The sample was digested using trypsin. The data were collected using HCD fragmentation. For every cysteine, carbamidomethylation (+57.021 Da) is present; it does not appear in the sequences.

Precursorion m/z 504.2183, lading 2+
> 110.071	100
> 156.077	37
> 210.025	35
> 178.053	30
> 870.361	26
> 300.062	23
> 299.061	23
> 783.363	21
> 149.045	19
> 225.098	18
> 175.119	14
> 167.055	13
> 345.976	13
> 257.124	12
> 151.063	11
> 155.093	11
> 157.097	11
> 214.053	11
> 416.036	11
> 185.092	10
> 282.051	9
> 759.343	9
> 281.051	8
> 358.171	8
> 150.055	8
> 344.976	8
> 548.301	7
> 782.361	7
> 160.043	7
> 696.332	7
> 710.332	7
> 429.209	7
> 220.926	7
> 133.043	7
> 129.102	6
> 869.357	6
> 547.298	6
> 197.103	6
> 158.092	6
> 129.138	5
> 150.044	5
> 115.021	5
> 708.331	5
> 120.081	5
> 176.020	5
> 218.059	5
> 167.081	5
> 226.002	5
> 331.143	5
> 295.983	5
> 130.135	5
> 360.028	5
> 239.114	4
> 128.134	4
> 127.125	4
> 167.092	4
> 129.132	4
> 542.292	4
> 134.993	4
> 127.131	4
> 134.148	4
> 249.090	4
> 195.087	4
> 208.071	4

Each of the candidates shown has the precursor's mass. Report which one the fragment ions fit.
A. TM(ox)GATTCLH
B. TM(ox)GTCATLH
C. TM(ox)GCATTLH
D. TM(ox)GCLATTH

TM(ox)GCLATTH, choice D. b and y ions matched: 3 for A, 3 for B, 4 for C and 7 for D.

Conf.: high
Annotated peaks: immonium H (110.071), immonium C(cam) (133.043), y1 (156.077), b2-CH4SO (185.092), y2-H2O (239.114), b2 (249.090), y2 (257.124), internal GCL (331.143), y3 (358.171), y4 (429.209), y5 (542.292), y7 (759.343)